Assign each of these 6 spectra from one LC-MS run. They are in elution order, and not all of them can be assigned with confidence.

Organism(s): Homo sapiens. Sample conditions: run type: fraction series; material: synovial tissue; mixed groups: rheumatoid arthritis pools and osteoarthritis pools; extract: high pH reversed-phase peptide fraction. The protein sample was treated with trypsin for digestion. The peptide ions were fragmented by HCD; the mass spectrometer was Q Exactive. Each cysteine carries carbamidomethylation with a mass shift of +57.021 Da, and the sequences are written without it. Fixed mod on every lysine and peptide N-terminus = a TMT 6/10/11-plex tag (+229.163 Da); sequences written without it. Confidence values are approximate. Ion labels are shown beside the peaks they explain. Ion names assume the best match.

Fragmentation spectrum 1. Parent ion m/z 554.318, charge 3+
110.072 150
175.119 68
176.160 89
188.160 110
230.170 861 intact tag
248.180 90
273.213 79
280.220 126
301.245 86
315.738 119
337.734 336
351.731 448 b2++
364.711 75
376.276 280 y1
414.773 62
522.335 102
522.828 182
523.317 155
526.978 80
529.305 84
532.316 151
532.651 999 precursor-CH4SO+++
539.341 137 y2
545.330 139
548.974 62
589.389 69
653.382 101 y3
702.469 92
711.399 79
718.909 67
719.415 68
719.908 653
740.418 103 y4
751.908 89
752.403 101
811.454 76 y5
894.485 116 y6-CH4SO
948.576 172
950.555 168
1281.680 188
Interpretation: KDM[Oxidation]ASNYK via the M+1 peak [high]
Bond coverage: 6 of 7
Protein match: Myoglobin (MB, P02144)

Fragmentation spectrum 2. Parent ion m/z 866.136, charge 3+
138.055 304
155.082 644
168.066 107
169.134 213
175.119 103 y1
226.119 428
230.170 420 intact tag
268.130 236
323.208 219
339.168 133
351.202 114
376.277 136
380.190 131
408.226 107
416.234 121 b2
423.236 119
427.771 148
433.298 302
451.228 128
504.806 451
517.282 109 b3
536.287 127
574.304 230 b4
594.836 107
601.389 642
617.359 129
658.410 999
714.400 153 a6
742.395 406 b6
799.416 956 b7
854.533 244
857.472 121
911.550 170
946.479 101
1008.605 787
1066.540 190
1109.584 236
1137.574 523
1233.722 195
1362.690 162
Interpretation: GETGPAGPAGPVGPVGARGPAGPQGPR via the M+3 peak [low]

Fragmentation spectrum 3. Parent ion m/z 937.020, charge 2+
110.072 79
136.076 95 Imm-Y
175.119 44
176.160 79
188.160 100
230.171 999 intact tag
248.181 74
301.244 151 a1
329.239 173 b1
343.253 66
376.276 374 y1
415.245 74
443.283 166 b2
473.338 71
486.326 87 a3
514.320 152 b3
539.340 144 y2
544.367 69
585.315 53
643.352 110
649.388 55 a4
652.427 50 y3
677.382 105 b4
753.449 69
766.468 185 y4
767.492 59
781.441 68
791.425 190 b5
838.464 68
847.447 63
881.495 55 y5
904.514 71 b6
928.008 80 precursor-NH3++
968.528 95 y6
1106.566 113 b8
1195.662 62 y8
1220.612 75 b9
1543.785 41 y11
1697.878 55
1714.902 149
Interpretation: VNAYNLSDNLYK via the M+1 peak [high]
Bond coverage: 11 of 11
Protein match: Nebulin (NEB, P20929)

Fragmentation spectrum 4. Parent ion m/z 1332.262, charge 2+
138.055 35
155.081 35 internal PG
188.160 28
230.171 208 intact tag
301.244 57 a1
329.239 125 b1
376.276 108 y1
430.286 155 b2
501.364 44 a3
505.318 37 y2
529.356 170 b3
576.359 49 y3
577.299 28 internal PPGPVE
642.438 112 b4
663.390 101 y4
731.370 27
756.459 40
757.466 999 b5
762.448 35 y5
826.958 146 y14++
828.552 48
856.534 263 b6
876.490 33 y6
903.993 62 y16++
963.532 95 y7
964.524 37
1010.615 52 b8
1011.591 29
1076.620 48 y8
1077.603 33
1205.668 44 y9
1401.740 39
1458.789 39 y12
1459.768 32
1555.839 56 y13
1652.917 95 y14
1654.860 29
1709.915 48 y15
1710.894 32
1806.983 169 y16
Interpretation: VTVLDVPGPPGPVEISNVSAEK via the M+1 peak [high]
Bond coverage: 19 of 21
Protein match: Titin (TTN, Q8WZ42)

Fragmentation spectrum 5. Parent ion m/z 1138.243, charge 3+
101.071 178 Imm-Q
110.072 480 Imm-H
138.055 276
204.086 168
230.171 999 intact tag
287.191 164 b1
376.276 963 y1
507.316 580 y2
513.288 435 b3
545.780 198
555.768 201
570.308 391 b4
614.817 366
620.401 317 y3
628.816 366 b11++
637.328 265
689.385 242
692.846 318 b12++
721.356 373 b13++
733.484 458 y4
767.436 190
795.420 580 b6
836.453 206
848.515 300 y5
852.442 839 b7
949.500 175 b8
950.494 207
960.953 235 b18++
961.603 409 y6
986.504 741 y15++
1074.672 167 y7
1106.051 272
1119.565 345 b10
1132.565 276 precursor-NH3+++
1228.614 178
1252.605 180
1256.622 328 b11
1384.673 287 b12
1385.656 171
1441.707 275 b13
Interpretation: GPEGPQGPP[Oxidation]GHQGPP[Oxidation]GPDECEILDIIMK [medium]

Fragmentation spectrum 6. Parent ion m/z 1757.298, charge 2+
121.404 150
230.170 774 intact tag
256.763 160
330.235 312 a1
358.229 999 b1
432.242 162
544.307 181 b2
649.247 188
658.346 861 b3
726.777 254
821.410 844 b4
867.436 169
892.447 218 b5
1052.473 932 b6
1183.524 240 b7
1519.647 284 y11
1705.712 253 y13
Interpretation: QWNYACMPTPQSLGEPTECWWEEINR via the M+2 peak [fairly high]
Bond coverage: 9 of 25
Protein match: Dermatopontin (DPT, Q07507)